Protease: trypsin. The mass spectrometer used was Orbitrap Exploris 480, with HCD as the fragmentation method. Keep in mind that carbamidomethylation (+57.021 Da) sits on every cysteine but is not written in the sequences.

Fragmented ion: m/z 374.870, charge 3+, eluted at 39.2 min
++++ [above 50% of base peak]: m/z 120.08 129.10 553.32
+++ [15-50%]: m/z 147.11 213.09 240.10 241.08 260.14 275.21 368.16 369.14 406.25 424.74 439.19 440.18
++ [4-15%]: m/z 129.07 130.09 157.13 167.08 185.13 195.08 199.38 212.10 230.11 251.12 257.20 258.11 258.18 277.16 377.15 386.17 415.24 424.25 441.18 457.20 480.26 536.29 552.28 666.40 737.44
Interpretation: QEQALFMKK
How sure: very high, 99%
Alternatives: nothing close
Mods: none
Intensity explained: 86%
Backbone bonds with an ion: 7 of 8
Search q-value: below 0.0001
Peak annotations:
120.08 → imm(F)
129.10 → y1-H2O
130.09 → y1-NH3
147.11 → y1
157.13 → int AL-CO
185.13 → int AL
230.11 → a2
240.10 → b2-H2O
241.08 → b2-NH3
257.20 → y2-H2O
258.11 → b2
258.18 → y2-NH3
260.14 → int MK
275.21 → y2
277.16 → y4^2
368.16 → b3-H2O
369.14 → b3-NH3
386.17 → b3
406.25 → y3
424.74 → y7-NH3^2
439.19 → b4-H2O
440.18 → b4-NH3
457.20 → b4
536.29 → y4-NH3
552.28 → b5-H2O
553.32 → y4
666.40 → y5
737.44 → y6